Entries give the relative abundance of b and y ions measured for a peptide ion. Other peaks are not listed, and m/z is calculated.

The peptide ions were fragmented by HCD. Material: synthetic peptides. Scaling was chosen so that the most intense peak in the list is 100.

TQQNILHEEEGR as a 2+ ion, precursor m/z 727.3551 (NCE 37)
175.119(11.0%) "y1+"
230.114(59.0%) "b2+"
232.140(40.0%) "y2+"
358.172(14.0%) "b3+"
361.183(20.0%) "y3+"
378.667(15.0%) "y6++"
435.209(4.0%) "y7++"
472.215(23.0%) "b4+"
490.226(29.0%) "y4+"
491.751(3.0%) "y8++"
548.773(3.0%) "y9++"
585.299(11.0%) "b5+"
612.802(2.0%) "y10++"
619.268(43.0%) "y5+"
676.831(2.0%) "y11++"
698.383(1.0%) "b6+"
756.327(99.0%) "y6+"
835.442(2.0%) "b7+"
869.411(100.0%) "y7+"
964.485(2.0%) "b8+"
982.495(27.0%) "y8+"
1096.538(40.0%) "y9+"
1224.597(31.0%) "y10+"

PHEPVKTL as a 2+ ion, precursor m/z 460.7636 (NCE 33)
132.102(8.0%) "y1+"
233.150(30.0%) "y2+"
235.119(100.0%) "b2+"
361.245(17.0%) "y3+"
364.162(31.0%) "b3+"
395.216(12.0%) "b7++"
412.237(20.0%) "y7++"
460.313(2.0%) "y4+"
461.214(2.0%) "b4+"
557.366(20.0%) "y5+"
560.283(15.0%) "b5+"
686.408(6.0%) "y6+"
688.378(7.0%) "b6+"
823.467(4.0%) "y7+"

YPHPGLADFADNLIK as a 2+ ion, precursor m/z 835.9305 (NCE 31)
147.113(35.0%) "y1+"
260.197(22.0%) "y2+"
261.123(5.0%) "b2+"
373.281(3.0%) "y3+"
398.182(84.0%) "b3+"
487.324(20.0%) "y4+"
495.235(2.0%) "b4+"
499.740(4.0%) "b9++"
535.259(6.0%) "b10++"
592.772(12.0%) "b11++"
602.351(8.0%) "y5+"
637.343(46.0%) "y12++"
649.794(13.0%) "b12++"
665.341(3.0%) "b6+"
673.388(11.0%) "y6+"
705.872(61.0%) "y13++"
754.399(6.0%) "y14++"
820.456(19.0%) "y7+"
851.405(10.0%) "b8+"
935.483(11.0%) "y8+"
998.473(8.0%) "b9+"
1006.520(16.0%) "y9+"
1069.510(4.0%) "b10+"
1119.604(6.0%) "y10+"
1176.626(34.0%) "y11+"
1184.537(17.0%) "b11+"
1273.679(100.0%) "y12+"
1298.580(23.0%) "b12+"
1410.738(10.0%) "y13+"
1411.664(12.0%) "b13+"
1524.748(3.0%) "b14+"

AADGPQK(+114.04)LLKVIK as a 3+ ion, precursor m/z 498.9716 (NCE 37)
143.081(91.0%) "b2+"
147.113(100.0%) "y1+"
258.108(21.0%) "b3+"
260.197(86.0%) "y2+"
359.265(40.0%) "y3+"
478.337(6.0%) "y7++"
487.360(46.0%) "y4+"
590.892(67.0%) "y9++"
600.444(34.0%) "y5+"
619.403(75.0%) "y10++"
676.917(36.0%) "y11++"
712.435(11.0%) "y12++"
713.528(36.0%) "y6+"
955.666(30.0%) "y7+"
1083.725(9.0%) "y8+"

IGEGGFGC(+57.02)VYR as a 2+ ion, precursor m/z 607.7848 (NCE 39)
171.113(37.0%) "b2+"
175.119(38.0%) "y1+"
300.155(3.0%) "b3+"
338.182(24.0%) "y2+"
401.189(2.0%) "y6++"
437.251(16.0%) "y3+"
597.281(16.0%) "y4+"
654.303(77.0%) "y5+"
801.371(23.0%) "y6+"
858.393(30.0%) "y7+"
915.414(86.0%) "y8+"
1044.457(22.0%) "y9+"
1101.478(100.0%) "y10+"

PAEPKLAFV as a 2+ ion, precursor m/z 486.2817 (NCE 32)
118.086(40.0%) "y1+"
169.097(100.0%) "b2+"
265.155(48.0%) "y2+"
298.140(60.0%) "b3+"
318.689(3.0%) "b6++"
336.192(4.0%) "y3+"
354.208(14.0%) "b7++"
395.193(3.0%) "b4+"
427.742(12.0%) "b8++"
449.276(4.0%) "y4+"
523.287(11.0%) "b5+"
577.371(9.0%) "y5+"
636.372(13.0%) "b6+"
674.424(86.0%) "y6+"
707.409(35.0%) "b7+"
803.466(17.0%) "y7+"
854.477(23.0%) "b8+"
874.503(26.0%) "y8+"

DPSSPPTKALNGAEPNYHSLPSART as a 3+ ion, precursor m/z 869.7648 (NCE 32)
120.066(2.0%) "y1+"
213.087(24.0%) "b2+"
266.148(2.0%) "y5++"
276.167(3.0%) "y2+"
300.119(19.0%) "b3+"
347.204(3.0%) "y3+"
387.151(13.0%) "b4+"
434.236(5.0%) "y4+"
434.735(32.0%) "y8++"
516.267(13.0%) "y9++"
531.289(96.0%) "y5+"
573.289(8.0%) "y10++"
581.257(2.0%) "b6+"
583.296(2.0%) "b12++"
621.815(100.0%) "y11++"
644.373(32.0%) "y6+"
682.304(2.0%) "b7+"
683.336(2.0%) "b14++"
686.336(4.0%) "y12++"
731.405(86.0%) "y7+"
731.862(3.0%) "b15++"
750.365(10.0%) "y14++"
807.387(6.0%) "y15++"
863.929(3.0%) "y16++"
868.464(47.0%) "y8+"
881.436(6.0%) "b9+"
899.448(5.0%) "y17++"
938.945(2.0%) "b18++"
963.495(5.0%) "y18++"
994.520(3.0%) "b10+"
1014.019(2.0%) "y19++"
1031.527(11.0%) "y9+"
1062.545(9.0%) "y20++"
1108.563(2.0%) "b11+"
1111.072(23.0%) "y21++"
1145.570(7.0%) "y10+"
1154.588(3.0%) "y22++"
1198.104(3.0%) "y23++"
1242.623(27.0%) "y11+"
1244.614(4.0%) "b24++"
1365.664(4.0%) "b14+"
1371.665(2.0%) "y12+"

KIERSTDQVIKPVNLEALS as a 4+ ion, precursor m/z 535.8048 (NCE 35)
106.050(100.0%) "y1+"
219.134(18.0%) "y2+"
242.186(5.0%) "b2+"
371.229(2.0%) "b3+"
415.722(19.0%) "b7++"
479.751(27.0%) "b8++"
498.959(7.0%) "b13+++"
529.285(42.0%) "b9++"
536.974(10.0%) "b14+++"
574.668(24.0%) "b15+++"
585.828(31.0%) "b10++"
617.683(20.0%) "b16+++"
641.362(10.0%) "b17+++"
649.875(11.0%) "b11++"
698.401(7.0%) "b12++"
747.936(12.0%) "b13++"
804.957(25.0%) "b14++"
830.437(16.0%) "b7+"
861.499(20.0%) "b15++"
926.020(14.0%) "b16++"
958.495(13.0%) "b8+"
961.539(17.0%) "b17++"
1057.564(12.0%) "b9+"
1170.648(23.0%) "b10+"
1298.743(6.0%) "b11+"

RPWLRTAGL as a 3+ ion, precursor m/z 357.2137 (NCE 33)
132.102(71.0%) "y1+"
189.123(19.0%) "y2+"
254.161(44.0%) "b2+"
260.160(2.0%) "y3+"
355.216(44.0%) "b5++"
405.740(31.0%) "b6++"
440.240(22.0%) "b3+"
441.259(28.0%) "b7++"
469.770(100.0%) "b8++"
517.309(29.0%) "y5+"
553.325(20.0%) "b4+"
630.393(15.0%) "y6+"
709.426(2.0%) "b5+"
810.473(2.0%) "b6+"
816.473(2.0%) "y7+"

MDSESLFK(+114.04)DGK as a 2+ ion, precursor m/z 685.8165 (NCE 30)
147.113(6.0%) "y1+"
204.134(27.0%) "y2+"
247.075(65.0%) "b2+"
319.161(32.0%) "y3+"
334.107(27.0%) "b3+"
454.745(4.0%) "y7++"
463.149(7.0%) "b4+"
550.181(6.0%) "b5+"
561.299(64.0%) "y4+"
562.783(11.0%) "y9++"
620.296(7.0%) "y10++"
663.265(4.0%) "b6+"
708.367(98.0%) "y5+"
821.452(51.0%) "y6+"
908.484(100.0%) "y7+"
1037.526(28.0%) "y8+"
1052.472(3.0%) "b8+"
1124.558(58.0%) "y9+"
1167.499(3.0%) "b9+"
1239.585(32.0%) "y10+"